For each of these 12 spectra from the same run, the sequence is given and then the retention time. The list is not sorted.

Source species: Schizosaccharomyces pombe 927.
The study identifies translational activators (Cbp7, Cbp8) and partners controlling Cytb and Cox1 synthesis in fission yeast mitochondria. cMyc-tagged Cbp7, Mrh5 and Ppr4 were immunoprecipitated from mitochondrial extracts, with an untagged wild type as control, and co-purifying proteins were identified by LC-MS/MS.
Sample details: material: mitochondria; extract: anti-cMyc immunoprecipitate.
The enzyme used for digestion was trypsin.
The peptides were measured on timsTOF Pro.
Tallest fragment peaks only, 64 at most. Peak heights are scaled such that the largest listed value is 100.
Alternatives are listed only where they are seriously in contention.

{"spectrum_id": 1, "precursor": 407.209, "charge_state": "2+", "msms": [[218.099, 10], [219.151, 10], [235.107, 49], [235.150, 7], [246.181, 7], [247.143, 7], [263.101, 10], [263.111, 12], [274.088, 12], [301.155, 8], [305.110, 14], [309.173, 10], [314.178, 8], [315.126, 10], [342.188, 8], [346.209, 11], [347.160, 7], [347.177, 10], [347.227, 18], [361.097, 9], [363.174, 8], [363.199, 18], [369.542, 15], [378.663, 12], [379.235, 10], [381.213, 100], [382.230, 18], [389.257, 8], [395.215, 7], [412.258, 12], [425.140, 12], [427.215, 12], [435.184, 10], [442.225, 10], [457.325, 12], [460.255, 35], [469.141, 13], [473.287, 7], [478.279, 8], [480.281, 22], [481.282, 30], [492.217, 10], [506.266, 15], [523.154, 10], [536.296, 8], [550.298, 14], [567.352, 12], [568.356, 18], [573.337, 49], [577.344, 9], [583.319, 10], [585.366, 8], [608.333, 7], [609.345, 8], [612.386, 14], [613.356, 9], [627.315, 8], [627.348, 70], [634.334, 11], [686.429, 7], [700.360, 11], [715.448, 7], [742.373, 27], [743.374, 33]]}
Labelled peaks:
m/z 381.21: y3
m/z 480.28: y4
m/z 627.35: y5
m/z 314.18: y5(2+)
m/z 742.37: y6
m/z 363.20: y3-H2O
m/z 609.35: y5-H2O
m/z 363.17: y6-NH3(2+)
Match: ADFVFSK (confidence 0.95)
tR = 54.1 min

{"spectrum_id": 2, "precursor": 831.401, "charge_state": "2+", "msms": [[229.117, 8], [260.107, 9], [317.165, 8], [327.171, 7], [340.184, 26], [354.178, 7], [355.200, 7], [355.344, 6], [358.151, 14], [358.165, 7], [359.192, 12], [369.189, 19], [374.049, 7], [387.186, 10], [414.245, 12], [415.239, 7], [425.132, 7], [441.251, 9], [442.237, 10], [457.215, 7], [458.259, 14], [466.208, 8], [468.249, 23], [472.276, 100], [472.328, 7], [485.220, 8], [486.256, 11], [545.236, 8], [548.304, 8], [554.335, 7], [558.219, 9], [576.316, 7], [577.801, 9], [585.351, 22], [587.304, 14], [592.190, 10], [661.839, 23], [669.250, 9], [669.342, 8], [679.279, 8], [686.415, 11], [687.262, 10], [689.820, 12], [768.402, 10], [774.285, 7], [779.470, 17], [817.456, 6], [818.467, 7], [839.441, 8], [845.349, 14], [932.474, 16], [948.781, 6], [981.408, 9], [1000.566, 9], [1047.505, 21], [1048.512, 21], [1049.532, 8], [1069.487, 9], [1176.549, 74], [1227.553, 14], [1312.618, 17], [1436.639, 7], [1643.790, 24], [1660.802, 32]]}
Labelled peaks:
m/z 472.28: y4
m/z 585.35: y5
m/z 686.42: y6
m/z 817.46: y7
m/z 932.47: y8
m/z 1047.51: y9
m/z 1176.55: y10
m/z 387.19: b4
m/z 486.26: b5
m/z 845.35: b8
m/z 468.25: b5-H2O
m/z 359.19: a4
m/z 458.26: a5
m/z 1048.51: y9 13C
Match: GLDTVEDDMTLPLDK (confidence 0.99)
tR = 76.8 min

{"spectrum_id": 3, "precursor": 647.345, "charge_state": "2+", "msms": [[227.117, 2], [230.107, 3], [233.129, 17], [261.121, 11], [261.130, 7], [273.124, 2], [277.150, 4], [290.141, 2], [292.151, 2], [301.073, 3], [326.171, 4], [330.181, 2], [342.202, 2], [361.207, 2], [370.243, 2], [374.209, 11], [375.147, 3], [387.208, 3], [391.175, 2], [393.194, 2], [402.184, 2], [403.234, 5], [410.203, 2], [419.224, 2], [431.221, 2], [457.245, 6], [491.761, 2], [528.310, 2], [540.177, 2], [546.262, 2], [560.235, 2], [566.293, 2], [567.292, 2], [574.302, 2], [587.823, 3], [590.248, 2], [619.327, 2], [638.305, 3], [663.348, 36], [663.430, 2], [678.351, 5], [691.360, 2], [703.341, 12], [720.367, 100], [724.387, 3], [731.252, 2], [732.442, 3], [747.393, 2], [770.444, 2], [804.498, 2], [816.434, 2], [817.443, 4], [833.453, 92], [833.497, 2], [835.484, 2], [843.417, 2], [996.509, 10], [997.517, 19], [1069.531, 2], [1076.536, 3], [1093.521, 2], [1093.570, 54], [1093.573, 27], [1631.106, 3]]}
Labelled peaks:
m/z 403.23: y3
m/z 566.29: y4
m/z 663.35: y5
m/z 720.37: y6
m/z 833.45: y7
m/z 996.51: y8
m/z 1093.57: y9
m/z 703.34: y6-NH3
m/z 816.43: y7-NH3
m/z 1076.54: y9-NH3
m/z 587.82: y10-H2O(2+)
m/z 374.21: internal PYI
Match: TVPYIGPYIDR (confidence 0.99)
tR = 73.7 min

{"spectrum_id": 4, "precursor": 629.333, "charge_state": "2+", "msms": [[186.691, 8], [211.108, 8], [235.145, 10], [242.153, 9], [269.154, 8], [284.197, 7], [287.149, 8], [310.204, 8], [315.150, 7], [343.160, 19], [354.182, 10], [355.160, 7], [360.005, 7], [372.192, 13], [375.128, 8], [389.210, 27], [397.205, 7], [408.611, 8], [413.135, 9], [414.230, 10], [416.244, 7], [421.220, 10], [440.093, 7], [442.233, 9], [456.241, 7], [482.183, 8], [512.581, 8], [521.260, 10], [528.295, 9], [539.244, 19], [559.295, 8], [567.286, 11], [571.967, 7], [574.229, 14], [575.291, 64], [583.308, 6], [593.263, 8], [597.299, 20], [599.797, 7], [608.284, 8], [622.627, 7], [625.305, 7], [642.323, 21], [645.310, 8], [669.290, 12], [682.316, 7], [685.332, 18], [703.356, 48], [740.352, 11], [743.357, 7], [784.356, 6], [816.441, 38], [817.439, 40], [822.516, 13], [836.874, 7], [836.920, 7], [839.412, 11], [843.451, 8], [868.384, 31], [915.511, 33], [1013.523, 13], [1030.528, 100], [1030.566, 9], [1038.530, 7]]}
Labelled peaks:
m/z 389.21: y3
m/z 575.29: y4
m/z 703.36: y5
m/z 816.44: y6
m/z 915.51: y7
m/z 1030.53: y8
m/z 343.16: b3
m/z 442.23: b4
m/z 372.19: y3-NH3
m/z 1013.52: y8-NH3
m/z 211.11: b2-NH3
Match: NIDVLQWQNK (confidence 0.99)
tR = 68.2 min

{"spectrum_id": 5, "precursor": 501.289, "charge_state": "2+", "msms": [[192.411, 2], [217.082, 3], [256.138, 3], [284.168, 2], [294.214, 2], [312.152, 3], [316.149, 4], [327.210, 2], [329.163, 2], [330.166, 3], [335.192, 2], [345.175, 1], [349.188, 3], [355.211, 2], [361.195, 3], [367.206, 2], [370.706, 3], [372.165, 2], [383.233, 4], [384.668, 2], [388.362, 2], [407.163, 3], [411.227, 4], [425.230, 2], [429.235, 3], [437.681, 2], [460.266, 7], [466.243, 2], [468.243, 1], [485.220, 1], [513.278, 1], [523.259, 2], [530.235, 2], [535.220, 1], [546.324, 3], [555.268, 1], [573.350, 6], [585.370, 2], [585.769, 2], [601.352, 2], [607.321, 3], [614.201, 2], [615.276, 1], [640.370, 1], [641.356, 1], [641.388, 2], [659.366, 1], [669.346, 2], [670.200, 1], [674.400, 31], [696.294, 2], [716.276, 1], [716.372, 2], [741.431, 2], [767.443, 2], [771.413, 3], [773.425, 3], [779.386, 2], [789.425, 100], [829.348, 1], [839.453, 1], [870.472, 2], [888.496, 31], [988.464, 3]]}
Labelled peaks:
m/z 361.20: y2
m/z 460.27: y3
m/z 573.35: y4
m/z 674.40: y5
m/z 789.43: y6
m/z 888.50: y7
m/z 429.24: b4
m/z 641.39: b6
m/z 771.41: y6-H2O
m/z 411.23: b4-H2O
m/z 217.08: internal DT
m/z 316.15: internal VDT
m/z 330.17: internal DTL
Match: IVDTLVWR (confidence 0.99)
tR = 67.8 min

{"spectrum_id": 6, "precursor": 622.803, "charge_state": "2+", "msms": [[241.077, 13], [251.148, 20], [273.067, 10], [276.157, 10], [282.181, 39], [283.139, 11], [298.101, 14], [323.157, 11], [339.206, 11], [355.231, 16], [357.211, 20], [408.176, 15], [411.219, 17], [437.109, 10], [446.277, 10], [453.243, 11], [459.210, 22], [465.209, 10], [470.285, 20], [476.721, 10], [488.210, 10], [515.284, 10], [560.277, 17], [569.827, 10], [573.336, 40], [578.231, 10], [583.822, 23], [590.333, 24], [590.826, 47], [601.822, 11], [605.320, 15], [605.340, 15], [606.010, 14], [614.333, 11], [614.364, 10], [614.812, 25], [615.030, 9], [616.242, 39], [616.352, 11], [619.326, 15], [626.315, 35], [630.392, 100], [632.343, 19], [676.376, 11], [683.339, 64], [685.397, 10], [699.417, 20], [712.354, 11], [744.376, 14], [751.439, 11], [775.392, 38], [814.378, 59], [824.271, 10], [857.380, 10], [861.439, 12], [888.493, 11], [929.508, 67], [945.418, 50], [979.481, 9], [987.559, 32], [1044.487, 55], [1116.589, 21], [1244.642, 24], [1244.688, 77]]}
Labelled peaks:
m/z 626.32: y6
m/z 683.34: y7
m/z 814.38: y8
m/z 945.42: y9
m/z 1044.49: y10
m/z 282.18: b3-H2O
Match: VTVMMGGSAYTK (confidence 0.99)
tR = 53.0 min

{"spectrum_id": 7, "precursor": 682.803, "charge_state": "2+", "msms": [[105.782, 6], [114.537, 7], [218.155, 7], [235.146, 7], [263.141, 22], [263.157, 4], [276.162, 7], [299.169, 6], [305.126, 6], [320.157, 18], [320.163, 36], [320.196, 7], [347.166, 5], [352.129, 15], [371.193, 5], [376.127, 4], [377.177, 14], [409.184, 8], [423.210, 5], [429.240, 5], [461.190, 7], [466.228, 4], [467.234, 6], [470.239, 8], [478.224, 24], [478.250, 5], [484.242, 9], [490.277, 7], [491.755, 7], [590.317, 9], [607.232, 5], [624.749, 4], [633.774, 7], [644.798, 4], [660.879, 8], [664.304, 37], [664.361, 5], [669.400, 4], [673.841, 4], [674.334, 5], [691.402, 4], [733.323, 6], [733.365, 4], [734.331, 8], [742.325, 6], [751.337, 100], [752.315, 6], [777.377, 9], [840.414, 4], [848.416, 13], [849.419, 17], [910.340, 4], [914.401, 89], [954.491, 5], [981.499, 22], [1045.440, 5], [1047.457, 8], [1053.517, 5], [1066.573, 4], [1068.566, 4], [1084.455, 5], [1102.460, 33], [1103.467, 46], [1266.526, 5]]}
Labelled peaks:
m/z 377.18: y3
m/z 478.22: y4
m/z 664.30: y5
m/z 751.34: y6
m/z 914.40: y7
m/z 1045.44: y8
m/z 1102.46: y9
m/z 263.14: b2
m/z 320.16: b3
m/z 733.32: y6-H2O
m/z 1084.46: y9-H2O
m/z 624.75: y10-NH3(2+)
m/z 235.15: a2
m/z 352.13: internal YGM
Match: VYGMYSWTSDR (confidence 0.99)
tR = 63.8 min

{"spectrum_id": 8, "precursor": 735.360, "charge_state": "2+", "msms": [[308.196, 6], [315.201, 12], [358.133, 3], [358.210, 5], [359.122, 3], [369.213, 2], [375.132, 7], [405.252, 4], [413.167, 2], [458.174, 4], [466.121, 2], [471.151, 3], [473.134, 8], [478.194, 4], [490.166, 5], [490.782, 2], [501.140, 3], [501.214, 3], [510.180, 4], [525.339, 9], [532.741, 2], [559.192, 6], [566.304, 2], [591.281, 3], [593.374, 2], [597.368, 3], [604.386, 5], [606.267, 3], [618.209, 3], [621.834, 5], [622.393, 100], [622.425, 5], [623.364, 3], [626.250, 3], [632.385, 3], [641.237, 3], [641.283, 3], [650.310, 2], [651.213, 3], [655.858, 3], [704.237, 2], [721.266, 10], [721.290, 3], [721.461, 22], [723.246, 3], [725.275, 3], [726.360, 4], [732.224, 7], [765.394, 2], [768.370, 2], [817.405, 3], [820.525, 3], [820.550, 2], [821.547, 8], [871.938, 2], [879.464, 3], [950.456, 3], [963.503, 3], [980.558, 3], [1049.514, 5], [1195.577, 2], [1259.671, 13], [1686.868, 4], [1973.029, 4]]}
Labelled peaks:
m/z 315.20: y3
m/z 525.34: y5
m/z 622.39: y6
m/z 721.46: y7
m/z 820.53: y8
m/z 980.56: y9
m/z 490.78: y9(2+)
m/z 375.13: b3
m/z 490.17: b4
m/z 473.13: b4-NH3
m/z 732.22: b6-NH3
m/z 726.36: precursor-H2O(2+)
m/z 308.20: internal PPL
m/z 359.12: internal NED
Match: MNEDC[+57.0215]VVPPLPAK (confidence 0.99)
tR = 63.6 min

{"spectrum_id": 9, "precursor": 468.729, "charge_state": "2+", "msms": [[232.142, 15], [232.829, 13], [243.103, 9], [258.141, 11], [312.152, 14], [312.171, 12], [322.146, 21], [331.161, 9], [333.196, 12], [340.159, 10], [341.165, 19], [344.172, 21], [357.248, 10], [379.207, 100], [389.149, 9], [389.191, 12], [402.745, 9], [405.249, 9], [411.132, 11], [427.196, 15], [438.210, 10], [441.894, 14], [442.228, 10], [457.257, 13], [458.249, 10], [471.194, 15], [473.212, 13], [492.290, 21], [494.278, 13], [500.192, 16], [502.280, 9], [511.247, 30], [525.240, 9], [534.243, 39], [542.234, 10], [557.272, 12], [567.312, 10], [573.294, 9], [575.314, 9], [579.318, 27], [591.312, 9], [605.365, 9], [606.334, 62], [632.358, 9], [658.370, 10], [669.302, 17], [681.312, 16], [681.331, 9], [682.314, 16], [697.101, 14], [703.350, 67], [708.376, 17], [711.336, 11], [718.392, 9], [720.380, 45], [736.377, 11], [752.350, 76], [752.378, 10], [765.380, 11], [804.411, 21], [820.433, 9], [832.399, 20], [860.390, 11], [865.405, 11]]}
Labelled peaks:
m/z 232.14: y2
m/z 379.21: y3
m/z 492.29: y4
m/z 606.33: y5
m/z 720.38: y6
m/z 703.35: y6-NH3
m/z 832.40: y7-NH3
Match: SENNLFGR (confidence 0.99)
tR = 44.2 min

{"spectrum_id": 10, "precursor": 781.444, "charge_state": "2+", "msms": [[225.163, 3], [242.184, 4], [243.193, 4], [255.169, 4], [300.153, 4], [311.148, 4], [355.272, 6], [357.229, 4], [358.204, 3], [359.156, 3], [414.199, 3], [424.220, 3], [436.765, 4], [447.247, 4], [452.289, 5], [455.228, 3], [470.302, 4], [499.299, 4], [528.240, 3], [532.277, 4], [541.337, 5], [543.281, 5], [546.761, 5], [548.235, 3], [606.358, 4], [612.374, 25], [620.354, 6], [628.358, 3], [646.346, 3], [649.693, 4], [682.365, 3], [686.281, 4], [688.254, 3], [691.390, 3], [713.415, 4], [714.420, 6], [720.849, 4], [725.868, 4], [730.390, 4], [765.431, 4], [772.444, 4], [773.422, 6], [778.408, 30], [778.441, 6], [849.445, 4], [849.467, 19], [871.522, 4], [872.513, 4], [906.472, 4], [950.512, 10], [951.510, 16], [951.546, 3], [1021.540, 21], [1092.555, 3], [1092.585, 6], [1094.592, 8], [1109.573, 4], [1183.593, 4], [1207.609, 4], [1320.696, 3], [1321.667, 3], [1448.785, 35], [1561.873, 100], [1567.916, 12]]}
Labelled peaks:
m/z 620.35: y5
m/z 691.39: y6
m/z 849.47: y8
m/z 950.51: y9
m/z 1021.54: y10
m/z 1092.59: y11
m/z 1207.61: y12
m/z 1320.70: y13
m/z 1448.79: y14
m/z 242.18: b2
m/z 355.27: b3
m/z 470.30: b4
m/z 541.34: b5
m/z 612.37: b6
m/z 713.42: b7
m/z 225.16: b2-NH3
m/z 452.29: b4-H2O
m/z 772.44: precursor-H2O(2+)
m/z 1561.87: precursor
m/z 359.16: internal DAAT
Match: LKLDAATASAIANFR (confidence 0.99)
tR = 73.3 min

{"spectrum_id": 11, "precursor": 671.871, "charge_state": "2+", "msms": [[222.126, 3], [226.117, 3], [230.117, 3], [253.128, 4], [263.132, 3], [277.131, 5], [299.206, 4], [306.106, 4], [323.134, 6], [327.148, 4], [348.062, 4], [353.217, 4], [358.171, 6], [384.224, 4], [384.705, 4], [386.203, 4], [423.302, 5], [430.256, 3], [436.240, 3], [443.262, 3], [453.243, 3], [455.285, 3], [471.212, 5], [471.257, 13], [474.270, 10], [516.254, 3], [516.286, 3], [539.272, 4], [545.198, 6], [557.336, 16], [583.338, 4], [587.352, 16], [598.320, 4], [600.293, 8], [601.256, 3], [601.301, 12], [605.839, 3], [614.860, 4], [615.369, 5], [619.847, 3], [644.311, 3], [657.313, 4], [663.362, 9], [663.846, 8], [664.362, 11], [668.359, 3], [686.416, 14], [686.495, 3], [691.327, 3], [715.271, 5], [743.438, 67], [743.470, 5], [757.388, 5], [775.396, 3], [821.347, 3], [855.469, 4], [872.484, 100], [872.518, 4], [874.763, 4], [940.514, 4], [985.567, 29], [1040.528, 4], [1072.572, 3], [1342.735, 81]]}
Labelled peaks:
m/z 474.27: y4
m/z 587.35: y5
m/z 686.42: y6
m/z 743.44: y7
m/z 872.48: y8
m/z 985.57: y9
m/z 557.34: y10(2+)
m/z 358.17: b3
m/z 471.26: b4
m/z 600.29: b5
m/z 657.31: b6
m/z 940.51: b9
m/z 386.20: y3-NH3
m/z 855.47: y8-NH3
m/z 605.84: y11-NH3(2+)
m/z 453.24: b4-H2O
m/z 443.26: a4
m/z 663.36: precursor-NH3(2+)
m/z 1342.74: precursor
Match: DNKLEGVLAIDR (confidence 0.99)
tR = 65.2 min

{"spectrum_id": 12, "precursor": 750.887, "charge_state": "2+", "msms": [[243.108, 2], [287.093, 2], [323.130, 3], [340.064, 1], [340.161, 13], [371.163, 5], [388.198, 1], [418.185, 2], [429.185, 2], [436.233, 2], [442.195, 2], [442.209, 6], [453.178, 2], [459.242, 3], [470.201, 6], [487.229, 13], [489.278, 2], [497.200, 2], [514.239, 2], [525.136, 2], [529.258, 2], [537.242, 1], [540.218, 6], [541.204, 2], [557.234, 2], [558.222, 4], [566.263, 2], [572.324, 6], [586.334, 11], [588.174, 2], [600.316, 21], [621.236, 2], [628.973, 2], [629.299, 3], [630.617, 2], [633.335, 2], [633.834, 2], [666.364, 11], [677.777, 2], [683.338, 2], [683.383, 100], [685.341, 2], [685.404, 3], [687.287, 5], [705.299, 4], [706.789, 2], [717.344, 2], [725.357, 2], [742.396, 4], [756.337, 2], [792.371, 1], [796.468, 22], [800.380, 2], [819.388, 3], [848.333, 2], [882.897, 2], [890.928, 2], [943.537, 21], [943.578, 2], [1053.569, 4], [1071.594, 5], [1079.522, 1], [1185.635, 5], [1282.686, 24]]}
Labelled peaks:
m/z 489.28: y4
m/z 586.33: y5
m/z 683.38: y6
m/z 796.47: y7
m/z 943.54: y8
m/z 1071.59: y9
m/z 1185.64: y10
m/z 1282.69: y11
m/z 705.30: b6
m/z 666.36: y6-NH3
m/z 633.34: y11-NH3(2+)
m/z 540.22: b5-H2O
m/z 541.20: b5-NH3
m/z 687.29: b6-H2O
m/z 800.38: b7-H2O
m/z 243.11: internal NQ
m/z 340.16: internal PNQ
m/z 487.23: internal PNQF
m/z 600.32: internal PNQFL
m/z 633.83: y11-NH3(2+) 13C
Match: SMPNQFLPPTVNR (confidence 0.99)
tR = 67.7 min